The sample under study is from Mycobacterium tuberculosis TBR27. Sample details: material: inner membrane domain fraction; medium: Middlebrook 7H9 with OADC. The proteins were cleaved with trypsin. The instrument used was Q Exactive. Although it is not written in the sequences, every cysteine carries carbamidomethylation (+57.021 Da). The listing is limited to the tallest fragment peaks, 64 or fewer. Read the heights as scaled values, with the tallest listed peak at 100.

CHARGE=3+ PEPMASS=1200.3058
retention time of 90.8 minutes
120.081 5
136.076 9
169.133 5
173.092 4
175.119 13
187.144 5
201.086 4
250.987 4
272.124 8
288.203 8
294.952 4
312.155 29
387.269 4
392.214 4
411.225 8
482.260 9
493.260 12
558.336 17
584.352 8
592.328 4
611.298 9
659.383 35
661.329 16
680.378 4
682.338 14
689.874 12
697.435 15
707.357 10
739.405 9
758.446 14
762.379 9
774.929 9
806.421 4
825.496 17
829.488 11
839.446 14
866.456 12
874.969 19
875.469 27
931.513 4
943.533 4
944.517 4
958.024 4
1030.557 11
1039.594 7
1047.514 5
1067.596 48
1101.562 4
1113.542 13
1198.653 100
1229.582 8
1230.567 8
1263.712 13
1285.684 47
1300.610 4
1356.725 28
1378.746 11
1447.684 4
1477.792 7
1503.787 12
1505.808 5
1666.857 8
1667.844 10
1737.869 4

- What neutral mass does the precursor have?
  3597.896 Da, from (m/z − 1.00728) × 3.

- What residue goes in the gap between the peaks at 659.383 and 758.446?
  Gap: 99.063 | Match: valine (V) | Residue mass: 99.068

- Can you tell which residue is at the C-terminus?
  R (arginine).

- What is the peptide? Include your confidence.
  RLNSLLQGGQPVDVAEAIAYFASPASNAVTGNVIR (0.99)

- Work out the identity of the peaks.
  [(175.119, "y1"), (288.203, "y2"), (387.269, "y3"), (558.336, "y5"), (659.383, "y6"), (758.446, "y7"), (829.488, "y8"), (943.533, "y9"), (1030.557, "y10"), (1198.653, "y12"), (1285.684, "y13"), (1356.725, "y14"), (1503.787, "y15"), (1666.857, "y16"), (1737.869, "y17"), (584.352, "b5"), (697.435, "b6"), (825.496, "b7"), (1067.596, "b10"), (1263.712, "b12"), (1378.746, "b13"), (689.874, "b13^2"), (1477.792, "b14"), (739.405, "b14^2"), (774.929, "b15^2"), (839.446, "b16^2"), (874.969, "b17^2"), (931.513, "b18^2"), (866.456, "b17-NH3^2"), (958.024, "b19-H2O^2"), (1039.594, "a10"), (173.092, "internal AE-CO"), (201.086, "internal AE"), (272.124, "internal AEA"), (312.155, "internal PVD"), (411.225, "internal PVDV"), (482.260, "internal PVDVA"), (611.298, "internal PVDVAE"), (120.081, "F immonium"), (136.076, "Y immonium"), (875.469, "b17^2 iso1"), (1667.844, "y16 iso1")]
Probably mixed in: LDDSDAATEYQVGQELTAEIFADGSYVDVTGTSK, charge 3, m/z 1199.22; its peaks: y4 392.214, y5 493.260, y6 592.328, y7 707.357, y8 806.421, y11 1113.542